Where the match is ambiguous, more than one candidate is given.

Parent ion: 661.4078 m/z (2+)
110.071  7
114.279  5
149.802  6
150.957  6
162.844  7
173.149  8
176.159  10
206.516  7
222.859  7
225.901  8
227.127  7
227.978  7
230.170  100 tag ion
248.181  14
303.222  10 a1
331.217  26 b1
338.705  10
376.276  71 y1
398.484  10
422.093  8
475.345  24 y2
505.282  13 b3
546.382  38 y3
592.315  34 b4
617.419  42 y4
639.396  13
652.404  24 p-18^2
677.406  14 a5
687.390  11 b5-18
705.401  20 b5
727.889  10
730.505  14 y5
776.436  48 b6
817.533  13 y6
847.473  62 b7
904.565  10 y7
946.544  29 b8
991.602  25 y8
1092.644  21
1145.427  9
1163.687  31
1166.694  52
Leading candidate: (tmt)-TSSSLAAVK(tmt)
Confidence: 99%
Modifications: a TMT 6/10/11-plex tag on the N-terminus and a TMT 6/10/11-plex tag on K9; Chemical formula: C52[13C]8H106N12[15N]2O18; Error: -0.6 ppm; Share of listed intensity explained: 70%; Bonds covered: 8 of 8; Residues the ladder does not order: none

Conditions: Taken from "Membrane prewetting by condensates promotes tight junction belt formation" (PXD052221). The sample originates from Canis lupus familiaris. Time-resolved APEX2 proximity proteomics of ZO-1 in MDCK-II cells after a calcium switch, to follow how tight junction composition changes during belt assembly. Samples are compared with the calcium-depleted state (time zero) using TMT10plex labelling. The digest was prepared with trypsin. The instrument was Orbitrap Fusion Lumos.